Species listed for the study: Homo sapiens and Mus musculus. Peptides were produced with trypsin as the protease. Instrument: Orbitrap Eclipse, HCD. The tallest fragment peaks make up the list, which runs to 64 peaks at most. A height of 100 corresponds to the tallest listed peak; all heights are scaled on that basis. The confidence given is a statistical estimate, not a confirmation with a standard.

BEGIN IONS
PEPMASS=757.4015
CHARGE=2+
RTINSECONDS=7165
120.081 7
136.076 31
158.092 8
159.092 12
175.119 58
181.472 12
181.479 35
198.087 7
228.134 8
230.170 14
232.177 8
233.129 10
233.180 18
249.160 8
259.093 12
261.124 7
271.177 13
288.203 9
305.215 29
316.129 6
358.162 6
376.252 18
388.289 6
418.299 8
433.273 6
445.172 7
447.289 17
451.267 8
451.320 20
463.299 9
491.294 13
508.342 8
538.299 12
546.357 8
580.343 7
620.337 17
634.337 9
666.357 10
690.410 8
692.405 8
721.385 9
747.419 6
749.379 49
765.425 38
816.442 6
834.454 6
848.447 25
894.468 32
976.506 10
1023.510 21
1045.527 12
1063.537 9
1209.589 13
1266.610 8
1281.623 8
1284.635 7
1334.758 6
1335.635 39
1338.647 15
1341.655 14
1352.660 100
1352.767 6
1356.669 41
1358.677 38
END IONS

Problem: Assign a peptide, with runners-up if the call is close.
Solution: (tmtpro)-WEEVQSYIR - near certain, 99%

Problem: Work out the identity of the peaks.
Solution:
175.119 → y1
288.203 → y2
451.267 → y3
538.299 → y4
666.357 → y5
765.425 → y6
894.468 → y7
1023.510 → y8
491.294 → b1
620.337 → b2
749.379 → b3
848.447 → b4
976.506 → b5
1063.537 → b6
158.092 → y1-17
271.177 → y2-17
747.419 → y6-18
1045.527 → b6-18
463.299 → a1
721.385 → a3
228.134 → internal VQ
259.093 → internal EE
358.162 → internal EEV
136.076 → imm. Y
159.092 → imm. W
305.215 → intact tag

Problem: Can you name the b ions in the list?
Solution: b1, b2, b3, b4, b5 and b6.